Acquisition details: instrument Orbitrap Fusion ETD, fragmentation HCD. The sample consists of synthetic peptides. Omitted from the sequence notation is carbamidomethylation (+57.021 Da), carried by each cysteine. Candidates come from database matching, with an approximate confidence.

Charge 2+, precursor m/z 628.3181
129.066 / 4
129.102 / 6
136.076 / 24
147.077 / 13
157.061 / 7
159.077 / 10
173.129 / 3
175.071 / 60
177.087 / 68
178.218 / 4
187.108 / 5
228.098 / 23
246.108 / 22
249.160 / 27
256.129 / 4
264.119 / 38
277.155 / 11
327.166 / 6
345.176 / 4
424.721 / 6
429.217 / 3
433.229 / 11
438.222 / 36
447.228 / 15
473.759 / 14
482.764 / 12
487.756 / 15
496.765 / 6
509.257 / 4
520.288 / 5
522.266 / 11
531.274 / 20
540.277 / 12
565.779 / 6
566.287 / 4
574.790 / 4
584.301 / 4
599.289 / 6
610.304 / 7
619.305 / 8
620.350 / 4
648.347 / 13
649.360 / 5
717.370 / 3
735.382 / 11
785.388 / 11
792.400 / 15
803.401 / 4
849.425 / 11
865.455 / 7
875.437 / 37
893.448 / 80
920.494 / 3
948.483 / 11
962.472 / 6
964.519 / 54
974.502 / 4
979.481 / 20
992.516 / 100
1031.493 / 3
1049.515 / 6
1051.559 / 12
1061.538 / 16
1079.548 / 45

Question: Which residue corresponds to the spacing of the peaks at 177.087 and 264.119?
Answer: The two peaks differ by 87.032; this matches serine (S), residue mass 87.032.

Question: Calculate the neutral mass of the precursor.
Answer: 1254.622 Da, where the mass equals 2 times (m/z − 1.00728).

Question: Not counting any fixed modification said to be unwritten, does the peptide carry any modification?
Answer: The answer is no.

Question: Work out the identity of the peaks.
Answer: y2 +SA = 177.087; y3 +S = 264.119; y11 = 979.481; b2 +YL = 277.155; b4 +SR = 520.288; b6 +GA = 648.347; b7 +S = 735.382; b8 +G = 792.400; b9 +T = 893.448; b9++ = 447.228; b10 +V = 992.516; b10++ = 496.765; b11 +S = 1079.548; b11++ = 540.277; y2-H2O = 159.077; y3-H2O = 246.108; y4-H2O = 345.176; b7-H2O = 717.370; b9-H2O = 875.437; b9-H2O++ = 438.222; b10-H2O = 974.502; b10-H2O++ = 487.756; b11-H2O = 1061.538; b11-H2O++ = 531.274; b12-H2O++ = 574.790; a2 = 249.160; a6 = 620.350; a9 = 865.455; a10 = 964.519; a11 = 1051.559; internal GA = 129.066; internal SS-CO = 147.077; internal SS-H2O = 157.061; internal SS = 175.071; internal VS = 187.108; Y immonium = 136.076; b6 isotope = 649.360

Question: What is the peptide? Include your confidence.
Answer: YLSRGASGTVSSA (prob. 99%)

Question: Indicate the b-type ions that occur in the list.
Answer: b2, b4, b6, b7, b8, b9, b10 and b11.

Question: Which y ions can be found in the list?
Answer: y2, y3 and y11.

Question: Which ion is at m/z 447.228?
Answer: Assignment for m/z 447.228: b9++, i.e. the first 9 residues (YLSRGASGT), charge 2+.

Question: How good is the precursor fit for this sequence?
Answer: A theoretical m/z of 628.3175 puts the error at +1.0 ppm.